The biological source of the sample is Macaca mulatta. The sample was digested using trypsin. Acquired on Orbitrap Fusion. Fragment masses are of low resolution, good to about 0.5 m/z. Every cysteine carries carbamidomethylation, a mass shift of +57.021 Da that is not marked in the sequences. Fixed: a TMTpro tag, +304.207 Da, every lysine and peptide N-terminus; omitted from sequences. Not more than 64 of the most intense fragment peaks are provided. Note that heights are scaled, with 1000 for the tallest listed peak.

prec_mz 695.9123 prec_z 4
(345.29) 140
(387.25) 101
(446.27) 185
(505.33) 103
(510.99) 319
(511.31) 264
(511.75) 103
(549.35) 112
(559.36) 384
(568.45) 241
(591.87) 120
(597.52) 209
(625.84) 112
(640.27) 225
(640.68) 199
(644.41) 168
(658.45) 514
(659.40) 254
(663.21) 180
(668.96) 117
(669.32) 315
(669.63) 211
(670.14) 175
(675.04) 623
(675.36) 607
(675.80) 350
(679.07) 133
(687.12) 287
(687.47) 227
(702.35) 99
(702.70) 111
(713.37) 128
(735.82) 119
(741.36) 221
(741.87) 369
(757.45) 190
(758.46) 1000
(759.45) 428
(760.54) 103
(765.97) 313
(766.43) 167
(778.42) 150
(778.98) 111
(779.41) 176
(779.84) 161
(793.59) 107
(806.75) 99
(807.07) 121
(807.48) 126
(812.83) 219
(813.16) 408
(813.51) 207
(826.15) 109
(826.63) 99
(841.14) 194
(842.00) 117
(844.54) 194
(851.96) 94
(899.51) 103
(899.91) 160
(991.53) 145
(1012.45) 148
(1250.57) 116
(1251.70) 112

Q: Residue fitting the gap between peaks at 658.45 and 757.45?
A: Observed difference: 99.00. Matching residue: valine (V). Residue mass: 99.07.

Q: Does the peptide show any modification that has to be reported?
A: Negative.

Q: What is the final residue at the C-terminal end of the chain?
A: That is arginine (R).

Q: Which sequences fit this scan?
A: ILLNPQDKDGSFSVVITGLR
Probability correct: 0.99

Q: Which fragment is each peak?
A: {"y3": 345.29, "y4": 446.27, "y5": 559.36, "y11++": 568.45, "y12++": 625.84, "b3": 644.41, "y6": 658.45, "y6 13C": 659.40, "y16+++": 675.04, "y17+++": 713.37, "y7": 757.45, "b4": 758.46, "b4 13C": 759.45, "b8++": 765.97, "y8": 844.54, "b10++": 851.96, "y14++": 899.91, "y9": 991.53, "y16++ or b13++": 1012.45, "y12": 1250.57, "y12 13C": 1251.70}

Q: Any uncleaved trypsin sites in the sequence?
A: 1 left uncut: after K8.

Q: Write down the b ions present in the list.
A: b3, b4, b8 and b10.